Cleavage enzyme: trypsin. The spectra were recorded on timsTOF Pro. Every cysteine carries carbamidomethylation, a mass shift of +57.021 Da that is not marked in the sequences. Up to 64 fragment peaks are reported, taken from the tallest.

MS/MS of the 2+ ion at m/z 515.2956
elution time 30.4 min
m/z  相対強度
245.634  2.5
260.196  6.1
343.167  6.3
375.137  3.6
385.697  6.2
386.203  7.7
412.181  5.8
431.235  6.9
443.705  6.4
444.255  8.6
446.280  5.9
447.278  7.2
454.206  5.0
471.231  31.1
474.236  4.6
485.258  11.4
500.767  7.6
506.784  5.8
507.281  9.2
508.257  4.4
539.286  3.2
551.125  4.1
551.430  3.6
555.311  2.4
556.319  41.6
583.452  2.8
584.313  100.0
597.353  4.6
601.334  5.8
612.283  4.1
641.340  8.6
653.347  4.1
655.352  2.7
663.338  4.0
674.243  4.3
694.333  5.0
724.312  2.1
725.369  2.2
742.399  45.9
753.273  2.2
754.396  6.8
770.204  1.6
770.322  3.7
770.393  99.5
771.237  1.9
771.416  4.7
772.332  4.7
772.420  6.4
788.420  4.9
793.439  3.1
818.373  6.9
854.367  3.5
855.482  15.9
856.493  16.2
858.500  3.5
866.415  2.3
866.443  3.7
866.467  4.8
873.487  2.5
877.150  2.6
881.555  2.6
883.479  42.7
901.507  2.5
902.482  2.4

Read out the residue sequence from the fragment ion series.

The precursor's neutral mass is 1028.577 Da, given m/z 515.2956 and charge 2+.

With water plus a proton (19.018) as the starting point, the y ladder from the C-terminus reads:
y2 260.196: +241.178 = possibly K + L/I
y3 446.280: +186.084 = W
y(n) 873.487: +427.207 = an unread stretch
MH+ - last y ion: 156.10 = R

b fragments, read from the N-terminus, starting with one proton (1.007):
b(n) 343.167: +342.160 = an unread stretch
b(n) 471.231: +128.064 = Q
b(n) 584.313: +113.082 = L/I
b(n) 770.393: +186.080 = W
b(n) 883.479: +113.086 = L/I
End of the b ladder to MH+ - H2O: 128.09 = K

Between the cleavages of b 343.167 and y 873.487, by the precursor mass: 186.06 = possibly W, or A + D, or E + G

So far the sequence reads R<gap 186.06>QLWLK, with masses in place of the unread parts. Leu and Ile weigh the same, so both are written L.

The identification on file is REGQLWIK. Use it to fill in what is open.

Gap 186.06 -> EG (186.064)
Whole peptide: calculated 1028.577 Da, measured 1028.577.

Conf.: 0.98
Assignments: 260.196 = y2; 343.167 = b3; 385.697 = b6^2; 446.280 = y3; 454.206 = b4-NH3; 471.231 = b4; 506.784 = p-NH3^2; 556.319 = a5; 584.313 = b5; 742.399 = a6; 770.393 = b6; 855.482 = y7-H2O; 856.493 = y7-H2O+i; 866.443 = b7-NH3; 873.487 = y7; 883.479 = b7